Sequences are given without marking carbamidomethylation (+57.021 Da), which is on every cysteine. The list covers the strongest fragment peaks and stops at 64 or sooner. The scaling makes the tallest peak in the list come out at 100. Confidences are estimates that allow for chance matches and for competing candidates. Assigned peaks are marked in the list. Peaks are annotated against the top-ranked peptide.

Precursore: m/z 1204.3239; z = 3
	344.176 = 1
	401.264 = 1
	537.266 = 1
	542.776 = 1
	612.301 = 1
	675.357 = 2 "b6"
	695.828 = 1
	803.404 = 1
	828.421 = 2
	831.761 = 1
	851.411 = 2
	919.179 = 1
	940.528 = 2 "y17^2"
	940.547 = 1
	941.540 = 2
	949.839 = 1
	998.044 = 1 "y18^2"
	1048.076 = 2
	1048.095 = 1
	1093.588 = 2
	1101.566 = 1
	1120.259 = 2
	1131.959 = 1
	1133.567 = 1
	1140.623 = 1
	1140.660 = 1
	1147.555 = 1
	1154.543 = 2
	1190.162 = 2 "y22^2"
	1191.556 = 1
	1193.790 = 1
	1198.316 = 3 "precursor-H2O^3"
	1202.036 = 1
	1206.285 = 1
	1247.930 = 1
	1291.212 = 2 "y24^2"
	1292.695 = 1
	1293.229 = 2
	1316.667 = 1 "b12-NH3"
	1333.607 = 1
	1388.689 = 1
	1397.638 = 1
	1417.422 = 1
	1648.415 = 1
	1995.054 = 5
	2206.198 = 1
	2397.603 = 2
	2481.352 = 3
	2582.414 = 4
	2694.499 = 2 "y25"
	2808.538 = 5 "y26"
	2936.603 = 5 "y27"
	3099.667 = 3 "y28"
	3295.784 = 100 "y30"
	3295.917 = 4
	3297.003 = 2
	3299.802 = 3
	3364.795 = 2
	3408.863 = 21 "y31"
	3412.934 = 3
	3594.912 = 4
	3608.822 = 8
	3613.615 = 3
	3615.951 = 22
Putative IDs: {"AMIPVYQNITTTAIVDPDQIKENLISQLTGPVK": "90%"}
Calculated mass: 3609.9328 Da
Mass error: +4.7 ppm
Share of listed intensity explained: 56%
Bond coverage: 10 of 32
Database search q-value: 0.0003
Taxon: Chryseobacterium nematophagum
Measured neutral mass: 3609.950 Da
Order not shown by the fragments: A1-M2, P4-V5, T12-V15, P17-K33

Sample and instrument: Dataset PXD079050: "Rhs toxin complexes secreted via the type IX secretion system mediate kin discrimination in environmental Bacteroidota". Source species: Chryseobacterium nematophagum. The sample: material: culture supernatant (secreted proteins); time: overnight culture; extract: TCA precipitation. Cleavage enzyme: trypsin. Note that the instrument was timsTOF HT.